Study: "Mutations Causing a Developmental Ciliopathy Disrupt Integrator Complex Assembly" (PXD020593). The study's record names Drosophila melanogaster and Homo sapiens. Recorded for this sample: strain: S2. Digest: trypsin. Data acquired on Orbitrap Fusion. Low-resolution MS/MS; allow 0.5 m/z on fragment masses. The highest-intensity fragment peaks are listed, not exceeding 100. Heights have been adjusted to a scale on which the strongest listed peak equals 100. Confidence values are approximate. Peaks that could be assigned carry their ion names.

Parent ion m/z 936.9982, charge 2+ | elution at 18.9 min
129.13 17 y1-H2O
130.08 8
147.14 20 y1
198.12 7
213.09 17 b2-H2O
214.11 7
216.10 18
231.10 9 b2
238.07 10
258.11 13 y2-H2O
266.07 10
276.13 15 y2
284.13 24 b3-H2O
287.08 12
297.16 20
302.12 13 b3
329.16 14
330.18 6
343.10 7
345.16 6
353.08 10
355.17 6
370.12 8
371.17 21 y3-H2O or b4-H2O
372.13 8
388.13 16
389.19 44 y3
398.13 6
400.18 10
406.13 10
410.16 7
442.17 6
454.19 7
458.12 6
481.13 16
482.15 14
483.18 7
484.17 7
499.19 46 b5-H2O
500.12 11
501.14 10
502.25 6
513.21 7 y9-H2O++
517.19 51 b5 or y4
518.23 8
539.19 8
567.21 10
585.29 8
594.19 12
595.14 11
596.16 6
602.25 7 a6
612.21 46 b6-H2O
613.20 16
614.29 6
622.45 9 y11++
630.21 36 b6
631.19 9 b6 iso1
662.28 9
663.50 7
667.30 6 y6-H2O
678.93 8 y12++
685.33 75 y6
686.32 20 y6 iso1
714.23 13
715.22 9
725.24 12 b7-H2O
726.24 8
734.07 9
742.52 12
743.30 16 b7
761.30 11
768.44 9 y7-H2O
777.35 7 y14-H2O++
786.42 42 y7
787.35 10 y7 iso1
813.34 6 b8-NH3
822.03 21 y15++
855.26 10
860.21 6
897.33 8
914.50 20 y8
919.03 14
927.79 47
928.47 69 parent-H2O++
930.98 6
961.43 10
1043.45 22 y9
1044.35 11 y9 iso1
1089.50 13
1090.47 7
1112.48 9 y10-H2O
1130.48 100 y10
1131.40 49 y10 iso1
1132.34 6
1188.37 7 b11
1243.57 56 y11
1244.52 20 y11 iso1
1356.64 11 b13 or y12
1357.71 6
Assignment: ETASQIISEQTPAKLEK
Confidence: fairly high, 95%
Next best: -
Mods: none; Molecular formula: C80H137N21O30; Precursor mass error: -1.2 ppm; Matched intensity: 63%; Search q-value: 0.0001; Source protein: Replication factor C subunit 3 (RfC38, Q7KLW6); Residues: 296-312; Observed mass: 1871.982 Da